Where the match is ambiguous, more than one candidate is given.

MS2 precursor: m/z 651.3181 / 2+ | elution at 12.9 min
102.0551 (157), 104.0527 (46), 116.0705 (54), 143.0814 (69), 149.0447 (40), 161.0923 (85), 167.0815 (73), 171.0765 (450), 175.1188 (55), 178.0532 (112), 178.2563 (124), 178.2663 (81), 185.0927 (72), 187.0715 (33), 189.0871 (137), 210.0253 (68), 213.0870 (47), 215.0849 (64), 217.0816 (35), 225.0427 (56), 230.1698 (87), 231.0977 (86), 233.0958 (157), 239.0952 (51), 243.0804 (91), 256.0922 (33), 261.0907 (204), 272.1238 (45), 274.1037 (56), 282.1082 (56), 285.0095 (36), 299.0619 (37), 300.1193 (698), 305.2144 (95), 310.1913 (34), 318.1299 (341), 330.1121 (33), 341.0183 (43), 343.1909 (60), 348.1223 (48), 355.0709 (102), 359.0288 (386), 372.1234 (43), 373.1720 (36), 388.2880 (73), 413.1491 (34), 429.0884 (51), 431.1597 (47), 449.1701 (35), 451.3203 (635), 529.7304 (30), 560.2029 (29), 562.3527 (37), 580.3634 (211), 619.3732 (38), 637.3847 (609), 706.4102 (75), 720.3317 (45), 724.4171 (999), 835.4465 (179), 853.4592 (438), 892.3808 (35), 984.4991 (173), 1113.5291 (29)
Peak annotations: 102.06 imm. E | 104.05 imm. M | 161.09 a2 | 171.08 b2-H2O | 187.07 int GE | 189.09 b2 | 213.09 int TE-H2O | 217.08 int ES | 231.10 int TE | 233.10 int EM-CO | 243.08 int EM-H2O | 256.09 int ESG-H2O | 261.09 int EM | 274.10 int ESG | 300.12 b3-H2O | 305.21 whole tag | 318.13 b3 | 330.11 int MES-H2O | 348.12 int MES | 431.16 b4-H2O | 449.17 b4 | 451.32 y1 | 560.20 b5-H2O | 562.35 y2-H2O | 580.36 y2 | 619.37 y3-H2O | 637.38 y3 | 706.41 y4-H2O | 724.42 y4 | 835.45 y5-H2O | 853.46 y5 | 984.50 y6
Rank 1: STEMESGEK(+304.21) - 99%
Precursor mass error: +5.8 ppm; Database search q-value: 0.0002; Protein match: Titin (Ttn, A2ASS6); Location: 3605-3613; Precursor neutral mass: 1300.622 Da; Order not fixed by the main ion series: S1-T2

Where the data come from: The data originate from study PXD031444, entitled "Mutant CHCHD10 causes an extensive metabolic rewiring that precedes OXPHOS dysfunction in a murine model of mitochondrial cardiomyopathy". The biological material was derived from Mus musculus. The sample: material: heart. Digestion of the proteins employed trypsin. Mass spectrometer Orbitrap Fusion Lumos, fragmentation HCD.